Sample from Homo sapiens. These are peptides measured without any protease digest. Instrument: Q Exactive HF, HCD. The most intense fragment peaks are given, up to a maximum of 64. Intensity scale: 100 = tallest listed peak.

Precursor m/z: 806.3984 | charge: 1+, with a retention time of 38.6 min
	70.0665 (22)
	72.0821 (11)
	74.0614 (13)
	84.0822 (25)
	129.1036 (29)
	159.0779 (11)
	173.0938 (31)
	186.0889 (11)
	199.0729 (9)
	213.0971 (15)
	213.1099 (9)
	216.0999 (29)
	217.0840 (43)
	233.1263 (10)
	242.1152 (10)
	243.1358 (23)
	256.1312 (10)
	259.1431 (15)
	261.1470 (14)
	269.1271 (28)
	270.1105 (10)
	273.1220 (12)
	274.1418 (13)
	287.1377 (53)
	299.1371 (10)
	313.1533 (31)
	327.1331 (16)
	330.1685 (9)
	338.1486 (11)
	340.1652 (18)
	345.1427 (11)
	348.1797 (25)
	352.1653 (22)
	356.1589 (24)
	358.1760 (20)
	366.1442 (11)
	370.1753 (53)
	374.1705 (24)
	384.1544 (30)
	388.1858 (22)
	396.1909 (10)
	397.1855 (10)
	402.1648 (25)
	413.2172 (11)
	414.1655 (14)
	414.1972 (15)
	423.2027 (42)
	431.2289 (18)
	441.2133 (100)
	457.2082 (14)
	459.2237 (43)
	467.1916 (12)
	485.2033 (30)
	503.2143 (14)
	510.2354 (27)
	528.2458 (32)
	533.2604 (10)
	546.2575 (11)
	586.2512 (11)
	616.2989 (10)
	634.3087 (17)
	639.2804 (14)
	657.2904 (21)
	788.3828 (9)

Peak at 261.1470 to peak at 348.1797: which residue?
A residue mass of 87.0320, that of serine (S), matches the observed gap of 87.0327.

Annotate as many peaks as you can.
441.2133 [b6-H2O], 370.1753 [b5-H2O], 287.1377 [internal ATGG], 459.2237 [b6], 528.2458 [b7-H2O], 313.1533 [b4-H2O], 173.0938 [b2], 216.0999 [internal TGG], 348.1797 [y3], 243.1358 [y2-H2O], 388.1858 [b5], 657.2904 [b8-H2O], 431.2289 [a6], 634.3087 [y7], 261.1470 [y2], 274.1418 [b3], 74.0614 [a1], 273.1220 [internal GGAS], 345.1427 [internal GASE], 546.2575 [b7], 186.0889 [internal GGA], 533.2604 [y6], 616.2989 [y7-H2O], 788.3828 [p-H2O], 330.1685 [y3-H2O]

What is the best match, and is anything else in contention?
TATGGASEL (firm)

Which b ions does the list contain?
b2, b3, b5, b6 and b7.

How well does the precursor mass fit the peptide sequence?
That is an error of +11.6 ppm, since the calculated m/z is 806.3890.